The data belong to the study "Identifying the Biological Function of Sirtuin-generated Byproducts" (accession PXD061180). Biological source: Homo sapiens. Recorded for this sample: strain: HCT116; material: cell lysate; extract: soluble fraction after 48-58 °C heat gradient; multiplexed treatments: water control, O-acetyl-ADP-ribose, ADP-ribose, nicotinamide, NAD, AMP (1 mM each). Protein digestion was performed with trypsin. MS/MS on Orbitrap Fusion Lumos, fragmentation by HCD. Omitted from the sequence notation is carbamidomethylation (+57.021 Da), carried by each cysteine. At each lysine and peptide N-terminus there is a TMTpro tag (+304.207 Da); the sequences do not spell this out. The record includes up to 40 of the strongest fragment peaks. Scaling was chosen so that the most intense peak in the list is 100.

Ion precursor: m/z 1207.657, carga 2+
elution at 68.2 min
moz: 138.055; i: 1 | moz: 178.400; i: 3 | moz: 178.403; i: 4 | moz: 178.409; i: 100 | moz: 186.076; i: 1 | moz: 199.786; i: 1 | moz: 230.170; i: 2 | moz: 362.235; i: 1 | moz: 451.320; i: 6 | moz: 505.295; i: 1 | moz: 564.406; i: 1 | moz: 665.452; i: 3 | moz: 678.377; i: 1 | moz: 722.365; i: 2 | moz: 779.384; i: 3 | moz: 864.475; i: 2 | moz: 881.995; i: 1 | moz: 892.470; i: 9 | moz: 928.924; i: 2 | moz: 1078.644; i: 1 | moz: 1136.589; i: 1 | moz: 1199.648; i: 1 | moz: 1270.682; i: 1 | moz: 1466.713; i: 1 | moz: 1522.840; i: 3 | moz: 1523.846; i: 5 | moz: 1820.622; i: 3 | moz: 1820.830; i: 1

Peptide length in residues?
It has 18 residues.

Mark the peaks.
451.320	y1
564.406	y2
665.452	y3
1078.644	y7
1522.840	y11
362.235	b1
722.365	b5
779.384	b6
892.470	b7
1136.589	b9
864.475	a7

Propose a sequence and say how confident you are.
GSSGEGLPFAEEGNLTIK - near certain, 99%

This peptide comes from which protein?
Caskin-2 (CASKIN2, Q8WXE0), residues 944 to 961.